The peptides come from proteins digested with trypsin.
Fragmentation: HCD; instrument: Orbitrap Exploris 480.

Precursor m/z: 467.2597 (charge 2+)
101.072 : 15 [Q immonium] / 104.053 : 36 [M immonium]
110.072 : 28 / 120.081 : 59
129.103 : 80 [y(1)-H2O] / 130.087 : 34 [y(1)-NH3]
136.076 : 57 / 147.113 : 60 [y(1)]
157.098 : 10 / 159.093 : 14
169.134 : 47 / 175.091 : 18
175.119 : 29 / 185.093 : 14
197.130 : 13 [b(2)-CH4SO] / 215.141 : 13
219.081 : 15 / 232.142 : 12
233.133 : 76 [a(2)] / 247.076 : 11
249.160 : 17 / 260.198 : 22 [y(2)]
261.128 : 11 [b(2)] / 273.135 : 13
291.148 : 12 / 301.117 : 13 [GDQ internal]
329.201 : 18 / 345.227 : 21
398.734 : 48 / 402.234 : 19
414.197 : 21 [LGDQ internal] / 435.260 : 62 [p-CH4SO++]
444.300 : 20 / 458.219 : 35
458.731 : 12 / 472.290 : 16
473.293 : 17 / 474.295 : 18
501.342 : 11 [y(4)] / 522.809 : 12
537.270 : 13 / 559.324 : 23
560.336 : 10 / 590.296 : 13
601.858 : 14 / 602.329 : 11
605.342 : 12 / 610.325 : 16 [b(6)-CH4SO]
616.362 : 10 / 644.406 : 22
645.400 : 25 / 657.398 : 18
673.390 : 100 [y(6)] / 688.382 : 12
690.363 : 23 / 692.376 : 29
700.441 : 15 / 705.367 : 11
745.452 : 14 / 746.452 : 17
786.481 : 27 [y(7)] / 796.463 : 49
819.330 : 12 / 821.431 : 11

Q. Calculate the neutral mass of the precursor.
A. The expression (m/z − 1.00728) × 2 evaluates to 932.505 Da.

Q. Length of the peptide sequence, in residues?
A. Length: 8 residues.

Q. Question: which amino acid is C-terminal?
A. It is lysine (K).

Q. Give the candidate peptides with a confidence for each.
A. M[+15.9949]LGDQLLK
Confidence in the match: almost certain, 99%
Lower-ranked matches: none found

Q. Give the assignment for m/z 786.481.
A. Ion: y(7). m/z: 786.481. Corresponds to the last 7 residues (LGDQLLK), charge 1+.

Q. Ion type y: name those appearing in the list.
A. y1, y2, y4, y6 and y7.

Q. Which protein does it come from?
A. Elongation factor 1-alpha (tuf, Q6LXI1, Methanococcus maripaludis), residues 167 to 174.